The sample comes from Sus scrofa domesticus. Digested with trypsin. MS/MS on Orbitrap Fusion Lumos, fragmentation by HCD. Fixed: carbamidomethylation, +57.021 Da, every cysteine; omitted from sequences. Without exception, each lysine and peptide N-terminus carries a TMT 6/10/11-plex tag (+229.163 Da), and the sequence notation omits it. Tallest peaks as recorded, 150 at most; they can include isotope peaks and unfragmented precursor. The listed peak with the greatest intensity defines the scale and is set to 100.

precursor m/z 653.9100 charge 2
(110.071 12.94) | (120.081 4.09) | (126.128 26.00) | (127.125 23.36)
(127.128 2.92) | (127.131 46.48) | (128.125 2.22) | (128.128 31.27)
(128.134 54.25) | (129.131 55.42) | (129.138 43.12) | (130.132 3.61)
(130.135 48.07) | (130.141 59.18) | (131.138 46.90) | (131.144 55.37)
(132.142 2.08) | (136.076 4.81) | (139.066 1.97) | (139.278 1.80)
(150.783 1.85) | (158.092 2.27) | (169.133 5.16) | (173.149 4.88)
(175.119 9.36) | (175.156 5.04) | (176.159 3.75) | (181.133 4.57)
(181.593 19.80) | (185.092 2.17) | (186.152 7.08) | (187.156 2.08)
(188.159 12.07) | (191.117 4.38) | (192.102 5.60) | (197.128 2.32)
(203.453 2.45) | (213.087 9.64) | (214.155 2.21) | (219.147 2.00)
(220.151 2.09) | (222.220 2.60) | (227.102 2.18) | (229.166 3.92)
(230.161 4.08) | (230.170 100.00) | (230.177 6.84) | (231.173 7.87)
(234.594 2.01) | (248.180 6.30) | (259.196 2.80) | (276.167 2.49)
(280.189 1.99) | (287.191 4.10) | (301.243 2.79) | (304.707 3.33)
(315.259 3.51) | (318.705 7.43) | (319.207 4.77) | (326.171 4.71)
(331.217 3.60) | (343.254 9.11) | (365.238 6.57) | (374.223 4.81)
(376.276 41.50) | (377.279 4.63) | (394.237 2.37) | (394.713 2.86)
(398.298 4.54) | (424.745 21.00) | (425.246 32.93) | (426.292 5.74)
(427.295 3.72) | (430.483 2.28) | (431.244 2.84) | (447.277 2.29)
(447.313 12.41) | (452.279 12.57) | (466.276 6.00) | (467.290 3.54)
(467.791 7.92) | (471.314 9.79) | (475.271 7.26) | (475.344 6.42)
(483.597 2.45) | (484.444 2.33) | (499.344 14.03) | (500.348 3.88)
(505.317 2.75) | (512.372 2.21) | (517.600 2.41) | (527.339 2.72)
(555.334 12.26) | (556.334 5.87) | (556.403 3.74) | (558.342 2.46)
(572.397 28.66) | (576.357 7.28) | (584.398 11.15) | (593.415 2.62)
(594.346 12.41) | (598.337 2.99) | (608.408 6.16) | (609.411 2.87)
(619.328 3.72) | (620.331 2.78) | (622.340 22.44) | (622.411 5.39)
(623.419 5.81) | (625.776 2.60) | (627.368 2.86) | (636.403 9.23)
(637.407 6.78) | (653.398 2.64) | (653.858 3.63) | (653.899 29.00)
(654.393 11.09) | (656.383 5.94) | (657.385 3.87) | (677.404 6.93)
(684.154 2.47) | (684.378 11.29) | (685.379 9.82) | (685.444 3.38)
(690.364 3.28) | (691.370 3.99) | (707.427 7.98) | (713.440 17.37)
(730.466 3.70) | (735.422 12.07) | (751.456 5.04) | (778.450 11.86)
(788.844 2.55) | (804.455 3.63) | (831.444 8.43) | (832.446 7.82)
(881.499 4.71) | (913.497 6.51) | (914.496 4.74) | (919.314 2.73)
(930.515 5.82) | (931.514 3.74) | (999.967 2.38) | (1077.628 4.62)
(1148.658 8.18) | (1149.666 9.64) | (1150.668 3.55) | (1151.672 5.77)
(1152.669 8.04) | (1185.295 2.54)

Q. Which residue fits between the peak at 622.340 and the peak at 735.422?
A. Taking the difference yields 113.082, in agreement with leucine or isoleucine (L/I), residue mass 113.084.

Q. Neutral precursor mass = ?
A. M = (m/z − 1.00728) × 2 = 1305.805 Da.

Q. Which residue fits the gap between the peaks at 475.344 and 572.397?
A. The spacing comes out at 97.053. That corresponds to proline (P), residue mass 97.053.

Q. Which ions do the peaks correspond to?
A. [(376.28, "y1 +K"), (475.34, "y2 +V"), (572.40, "y3 +P"), (287.19, "b1 +G"), (374.22, "b2 +S"), (475.27, "b3 +T"), (622.34, "b4 +F"), (735.42, "b5 +L"), (259.20, "a1"), (447.28, "a3"), (594.35, "a4"), (707.43, "a5"), (120.08, "imm(F)"), (230.17, "tag ion"), (126.13, "tag reporter"), (127.13, "tag reporter"), (127.13, "tag reporter"), (127.13, "tag reporter"), (128.13, "tag reporter"), (128.13, "tag reporter"), (128.13, "tag reporter"), (129.13, "tag reporter"), (129.14, "tag reporter"), (130.13, "tag reporter"), (130.14, "tag reporter"), (130.14, "tag reporter"), (131.14, "tag reporter"), (131.14, "tag reporter"), (132.14, "tag reporter iso1"), (231.17, "tag ion iso1"), (377.28, "y1 iso1")]

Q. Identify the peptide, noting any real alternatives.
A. GSTFLPVK
Assignment confidence: confident, 99%
Also possible: none found

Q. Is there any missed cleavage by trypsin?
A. There are none.

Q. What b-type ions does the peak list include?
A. b1, b2, b3, b4 and b5.

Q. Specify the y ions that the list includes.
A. y1, y2 and y3.

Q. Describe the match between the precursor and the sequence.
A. Calculation gives m/z 653.9104, hence an error of -0.6 ppm.